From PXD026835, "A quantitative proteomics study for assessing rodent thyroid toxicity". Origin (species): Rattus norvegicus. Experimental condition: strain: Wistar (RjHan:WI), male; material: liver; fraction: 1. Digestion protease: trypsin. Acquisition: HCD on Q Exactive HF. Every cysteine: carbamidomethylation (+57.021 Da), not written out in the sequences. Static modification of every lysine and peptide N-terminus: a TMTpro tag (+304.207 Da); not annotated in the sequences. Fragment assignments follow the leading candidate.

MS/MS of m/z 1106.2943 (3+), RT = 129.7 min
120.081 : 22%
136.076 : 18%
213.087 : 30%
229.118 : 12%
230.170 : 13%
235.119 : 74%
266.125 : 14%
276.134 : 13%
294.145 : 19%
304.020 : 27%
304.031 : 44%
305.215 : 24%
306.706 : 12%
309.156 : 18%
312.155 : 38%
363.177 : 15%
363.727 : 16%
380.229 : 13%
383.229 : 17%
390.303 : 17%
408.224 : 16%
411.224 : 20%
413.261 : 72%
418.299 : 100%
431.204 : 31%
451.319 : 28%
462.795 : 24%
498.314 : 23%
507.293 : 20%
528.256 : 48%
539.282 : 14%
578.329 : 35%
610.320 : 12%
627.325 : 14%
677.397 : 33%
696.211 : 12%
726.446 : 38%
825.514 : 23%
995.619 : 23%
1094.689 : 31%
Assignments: 294.15 y2 +QF, 431.20 y3 +H, 528.26 y4 +P, 627.33 y5 +V, 418.30 b1 +L, 726.45 b4 +PPN, 825.51 b5 +V, 995.62 b7 +VA, 1094.69 b8 +V, 276.13 y2-H2O, 390.30 a1, 309.16 PPN internal, 312.16 VPD internal, 363.18 PHQ internal, 408.22 PPNV internal, 411.22 VPDV internal, 507.29 PPNVV internal, 539.28 PDVVQ internal, 578.33 PPNVVA internal, 610.32 PDVVQA internal, 120.08 F immonium, 305.22 cleaved tag
ID: LPPNVVAVPDVVQAATGADILVFVVPHQF - probable
PTMs: only the fixed ones
Chemical formula: C150[13C]7H247N35[15N]2O41
Monoisotopic mass: 3315.8556 Da
Precursor error: +1.7 ppm
Intensity explained: 55%
Bond coverage: 9 of 28
Precursor neutral mass: 3315.861 Da
Peptide ends: one end was not made by the enzyme